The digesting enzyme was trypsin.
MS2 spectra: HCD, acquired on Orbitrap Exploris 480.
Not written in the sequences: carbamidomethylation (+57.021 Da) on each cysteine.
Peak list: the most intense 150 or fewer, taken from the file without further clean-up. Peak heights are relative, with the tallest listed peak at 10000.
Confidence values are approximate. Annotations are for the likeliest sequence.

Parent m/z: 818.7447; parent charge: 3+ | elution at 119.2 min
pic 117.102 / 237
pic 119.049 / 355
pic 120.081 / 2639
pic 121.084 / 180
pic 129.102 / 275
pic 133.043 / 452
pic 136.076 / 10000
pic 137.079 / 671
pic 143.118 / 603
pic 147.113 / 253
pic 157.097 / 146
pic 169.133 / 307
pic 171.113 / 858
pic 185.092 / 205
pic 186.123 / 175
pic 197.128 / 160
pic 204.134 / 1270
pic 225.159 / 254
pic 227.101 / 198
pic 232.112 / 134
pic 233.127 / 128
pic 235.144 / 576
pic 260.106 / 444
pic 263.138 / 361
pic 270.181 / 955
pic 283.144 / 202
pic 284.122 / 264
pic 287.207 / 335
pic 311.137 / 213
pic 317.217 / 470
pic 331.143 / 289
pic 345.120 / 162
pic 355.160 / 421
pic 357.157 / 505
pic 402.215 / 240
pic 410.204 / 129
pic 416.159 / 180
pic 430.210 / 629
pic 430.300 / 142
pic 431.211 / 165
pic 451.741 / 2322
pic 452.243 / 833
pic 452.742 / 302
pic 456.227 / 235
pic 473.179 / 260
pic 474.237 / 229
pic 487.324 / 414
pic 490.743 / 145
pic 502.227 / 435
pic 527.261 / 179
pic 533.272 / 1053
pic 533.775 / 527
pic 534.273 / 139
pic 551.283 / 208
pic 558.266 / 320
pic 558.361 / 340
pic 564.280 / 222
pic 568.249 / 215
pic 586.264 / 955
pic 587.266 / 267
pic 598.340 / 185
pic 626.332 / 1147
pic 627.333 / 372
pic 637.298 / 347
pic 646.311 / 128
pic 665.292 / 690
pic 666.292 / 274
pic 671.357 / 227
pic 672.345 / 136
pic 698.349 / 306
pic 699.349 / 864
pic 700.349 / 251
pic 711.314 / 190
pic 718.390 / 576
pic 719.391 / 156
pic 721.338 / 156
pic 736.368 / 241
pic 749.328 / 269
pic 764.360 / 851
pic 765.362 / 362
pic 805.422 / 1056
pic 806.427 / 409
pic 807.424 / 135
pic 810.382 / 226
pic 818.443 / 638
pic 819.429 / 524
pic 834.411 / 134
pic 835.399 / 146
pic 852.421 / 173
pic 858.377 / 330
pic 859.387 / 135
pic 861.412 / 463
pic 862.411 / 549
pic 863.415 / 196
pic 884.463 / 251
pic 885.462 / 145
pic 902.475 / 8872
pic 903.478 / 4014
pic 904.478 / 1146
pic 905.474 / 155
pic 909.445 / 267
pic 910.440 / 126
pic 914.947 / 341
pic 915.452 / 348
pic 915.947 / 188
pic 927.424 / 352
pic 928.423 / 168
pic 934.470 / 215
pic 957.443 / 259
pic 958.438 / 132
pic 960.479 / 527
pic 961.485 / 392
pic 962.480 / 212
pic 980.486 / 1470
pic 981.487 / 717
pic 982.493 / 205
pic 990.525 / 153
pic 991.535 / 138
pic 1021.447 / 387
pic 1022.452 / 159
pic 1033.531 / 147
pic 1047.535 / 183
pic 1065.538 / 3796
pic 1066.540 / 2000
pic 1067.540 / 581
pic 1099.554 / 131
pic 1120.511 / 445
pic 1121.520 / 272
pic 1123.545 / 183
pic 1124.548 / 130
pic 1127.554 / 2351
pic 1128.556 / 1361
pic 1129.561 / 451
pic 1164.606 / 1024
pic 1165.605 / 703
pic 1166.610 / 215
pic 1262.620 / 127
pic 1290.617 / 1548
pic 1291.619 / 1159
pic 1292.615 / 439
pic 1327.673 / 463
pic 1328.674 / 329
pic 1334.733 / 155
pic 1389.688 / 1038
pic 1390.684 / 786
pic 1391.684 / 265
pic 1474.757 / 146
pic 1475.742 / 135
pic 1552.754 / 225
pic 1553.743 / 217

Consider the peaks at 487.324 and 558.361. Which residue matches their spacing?
Taking the difference yields 71.037, in agreement with alanine (A), residue mass 71.037.

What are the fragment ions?
147.11: y1
204.13: y2
317.22: y3
430.30: y4
487.32: y5
558.36: y6
718.39: y7
805.42: y8
902.48: y9
451.74: y9++
1065.54: y10
533.27: y10++
1164.61: y11
1327.67: y12
914.95: y17++
171.11: b2
270.18: b3
430.21: b4
527.26: b5
626.33: b6
852.42: b8
909.45: b9
980.49: b10
1127.55: b11
1290.62: b12
1389.69: b13
1552.75: b14
129.10: y1-H2O
186.12: y2-H2O
884.46: y9-H2O
1047.54: y10-H2O
834.41: b8-H2O
143.12: a2
402.22: a4
598.34: a6
1099.55: a11
1262.62: a12
157.10: internal PS-CO
169.13: internal PV-CO
185.09: internal PS
197.13: internal PV
227.10: internal PE
232.11: internal VC-CO
235.14: internal YV-CO
260.11: internal VC
263.14: internal YV
283.14: internal FY-CO
284.12: internal PEG
311.14: internal FY
345.12: internal PSC
355.16: internal PEGA
357.16: internal VCP
410.20: internal FYV
416.16: internal PSCA
456.23: internal VCPV
473.18: internal PSCAG
502.23: internal PEGAF
551.28: internal PVPEGA
586.26: internal PSCAGL
665.29: internal PEGAFY
120.08: imm. F
133.04: imm. C(cam)
136.08: imm. Y
121.08: imm. F iso1
137.08: imm. Y iso1
431.21: b4 iso1
452.24: y9++ iso1
452.74: y9++ iso2
533.78: y10++ iso1
534.27: y10++ iso2
587.27: internal PSCAGL iso1
627.33: b6 iso1
666.29: internal PEGAFY iso1
719.39: y7 iso1
806.43: y8 iso1
807.42: y8 iso2
885.46: y9-H2O iso1
903.48: y9 iso1
904.48: y9 iso2
905.47: y9 iso3
915.45: y17++ iso1
915.95: y17++ iso2
981.49: b10 iso1
982.49: b10 iso2
1066.54: y10 iso1
1067.54: y10 iso2
1128.56: b11 iso1
1129.56: b11 iso2
1165.61: y11 iso1
1166.61: y11 iso2
1291.62: b12 iso1
1292.62: b12 iso2
1328.67: y12 iso1
1390.68: b13 iso1
1391.68: b13 iso2

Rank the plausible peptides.
* GIVCPVPEGAFYVYPSCAGLIGK, very strong

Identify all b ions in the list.
b2, b3, b4, b5, b6, b8, b9, b10, b11, b12, b13 and b14.

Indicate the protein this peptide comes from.
Aminotransferase (aatA, Q1MDP6, Rhizobium johnstonii), residues 314 to 336; the same sequence is also encoded elsewhere (other genes: 8).

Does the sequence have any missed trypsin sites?
Zero.